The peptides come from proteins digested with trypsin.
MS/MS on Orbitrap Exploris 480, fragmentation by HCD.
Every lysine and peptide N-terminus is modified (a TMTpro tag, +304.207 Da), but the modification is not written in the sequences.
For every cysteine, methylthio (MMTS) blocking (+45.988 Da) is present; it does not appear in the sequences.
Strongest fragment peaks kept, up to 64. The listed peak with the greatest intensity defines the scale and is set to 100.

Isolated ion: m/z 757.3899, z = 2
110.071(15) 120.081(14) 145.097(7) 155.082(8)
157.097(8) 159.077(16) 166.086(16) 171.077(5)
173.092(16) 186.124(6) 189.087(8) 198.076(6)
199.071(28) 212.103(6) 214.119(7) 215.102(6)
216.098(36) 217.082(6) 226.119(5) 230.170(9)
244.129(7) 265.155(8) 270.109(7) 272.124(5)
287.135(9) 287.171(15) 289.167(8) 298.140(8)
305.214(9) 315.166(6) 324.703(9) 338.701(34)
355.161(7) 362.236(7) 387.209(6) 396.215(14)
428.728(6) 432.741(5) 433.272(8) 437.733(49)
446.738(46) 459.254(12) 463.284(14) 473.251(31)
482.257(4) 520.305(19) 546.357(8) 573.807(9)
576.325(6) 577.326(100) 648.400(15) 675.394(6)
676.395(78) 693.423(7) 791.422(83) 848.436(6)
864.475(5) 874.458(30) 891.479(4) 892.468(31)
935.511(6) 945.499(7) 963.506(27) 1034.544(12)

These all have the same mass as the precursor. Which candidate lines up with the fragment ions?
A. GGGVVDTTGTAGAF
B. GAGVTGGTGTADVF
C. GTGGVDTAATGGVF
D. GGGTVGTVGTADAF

Answer: C
Compare the matched b and y ions: 2 for A, 4 for B, 11 for C and 4 for D.

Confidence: 99%
Fragment matches:
- b4, 577.326
- b6, 791.422
- b5, 676.395
- int TGG, 216.098
- b7, 892.468
- b7-H2O, 874.458
- int DT-H2O, 199.071
- b8, 963.506
- b3, 520.305
- int TA, 173.092
- y1, 166.086
- int TG, 159.077
- a5, 648.400
- F immonium, 120.081
- b2, 463.284
- b9, 1034.544
- int ATGG, 287.135
- tag ion, 305.214
- y2, 265.155
- int GV, 157.097
- int DT-CO, 189.087
- int TA-H2O, 155.082
- int TA-CO, 145.097
- b1, 362.236
- b8-H2O, 945.499
- int GGV, 214.119
- int TAA, 244.129
- int TGGV, 315.166
- int DT, 217.082
- a8, 935.511
- int VD, 215.102
- int GVD, 272.124
- int TAA-H2O, 226.119
- a7, 864.475